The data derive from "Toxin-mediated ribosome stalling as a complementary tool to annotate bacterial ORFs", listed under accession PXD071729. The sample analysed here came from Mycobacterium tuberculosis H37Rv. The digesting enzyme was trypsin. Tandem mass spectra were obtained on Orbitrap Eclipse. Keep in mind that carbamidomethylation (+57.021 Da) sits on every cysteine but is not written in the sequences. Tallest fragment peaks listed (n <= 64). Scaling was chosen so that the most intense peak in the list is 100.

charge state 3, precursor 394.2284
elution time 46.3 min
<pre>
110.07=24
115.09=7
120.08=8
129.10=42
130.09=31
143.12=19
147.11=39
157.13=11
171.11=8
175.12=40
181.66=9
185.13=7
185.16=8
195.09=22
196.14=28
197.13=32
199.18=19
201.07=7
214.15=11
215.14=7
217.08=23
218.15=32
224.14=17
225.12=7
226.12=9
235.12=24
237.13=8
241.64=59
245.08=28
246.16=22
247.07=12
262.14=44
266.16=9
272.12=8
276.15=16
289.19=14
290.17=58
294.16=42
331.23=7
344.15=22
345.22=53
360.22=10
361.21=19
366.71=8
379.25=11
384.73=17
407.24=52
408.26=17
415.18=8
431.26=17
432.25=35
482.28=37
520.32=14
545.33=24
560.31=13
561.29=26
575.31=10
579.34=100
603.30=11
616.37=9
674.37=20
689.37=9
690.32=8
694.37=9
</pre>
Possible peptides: {"HGVILTEAAAAK": "99%"}
Molecular formula: C52H89N15O16
Explained intensity: 29%
Cleavages seen: 10 of 11
Protein match: Protein Rv2204c (Rv2204c, P9WMN5)
Residues: 12-23
Precursor neutral mass: 1179.663 Da
Order taken from the database: H1-G2
Assignments:
  110.07 H immonium
  129.10 y1-H2O
  130.09 y1-NH3
  147.11 y1
  195.09 b2
  218.15 y2
  266.16 a3
  272.12 EAA internal
  276.15 b3-H2O
  289.19 y3
  294.16 b3
  360.22 y4
  366.71 b7-H2O(2+)
  379.25 a4
  407.24 b4
  431.26 y5
  520.32 b5
  560.31 y6